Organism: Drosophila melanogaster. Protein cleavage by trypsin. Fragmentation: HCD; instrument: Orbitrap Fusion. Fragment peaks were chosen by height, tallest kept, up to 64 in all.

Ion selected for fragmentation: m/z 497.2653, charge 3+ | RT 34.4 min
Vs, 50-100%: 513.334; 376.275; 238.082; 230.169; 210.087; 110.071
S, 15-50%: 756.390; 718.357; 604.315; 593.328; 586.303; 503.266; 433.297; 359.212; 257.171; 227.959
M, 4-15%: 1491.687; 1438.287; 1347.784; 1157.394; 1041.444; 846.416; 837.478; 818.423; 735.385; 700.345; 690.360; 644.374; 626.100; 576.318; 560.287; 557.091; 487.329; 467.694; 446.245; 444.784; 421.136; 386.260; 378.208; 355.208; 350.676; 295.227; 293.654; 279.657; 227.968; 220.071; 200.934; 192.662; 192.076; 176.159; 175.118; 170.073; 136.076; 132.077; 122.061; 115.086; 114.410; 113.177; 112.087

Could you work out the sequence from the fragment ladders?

With m/z 497.2653 and charge 3+, the precursor has a neutral mass of 1488.774 Da.

Starting from water plus a proton (19.018), the y series reads from the C-terminus:
y1 376.275: +357.257 = K(+229.16)
y2 513.334: +137.059 = H
y3 644.374: +131.040 = M
From the end of the y ladder to the whole peptide (MH+): 845.41 = an open gap

b ions, from the N-terminus, starting at a proton (1.007):
b1 359.212: +358.205 = E with the terminal +229.16
b2 446.245: +87.033 = S
b3 503.266: +57.021 = G
b4 604.315: +101.049 = T
b5 718.357: +114.042 = N
b6 846.416: +128.059 = Q
Beyond the last b ion, up to the whole peptide (MH+, less water): 625.35 = an open gap

The matched peptide reads [+229.1629]-ESGTNQMHK[+229.1629] and has a calculated mass of 1488.776 Da.

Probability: 99%
Fragment ions:
m/z 110.071: immonium H
m/z 230.169: whole tag
m/z 257.171: y2 2+
m/z 359.212: b1
m/z 376.275: y1
m/z 378.208: y4-NH3 2+
m/z 446.245: b2
m/z 503.266: b3
m/z 513.334: y2
m/z 576.318: a4
m/z 586.303: b4-H2O
m/z 604.315: b4
m/z 644.374: y3
m/z 690.360: a5
m/z 700.345: b5-H2O
m/z 718.357: b5
m/z 818.423: a6
m/z 846.416: b6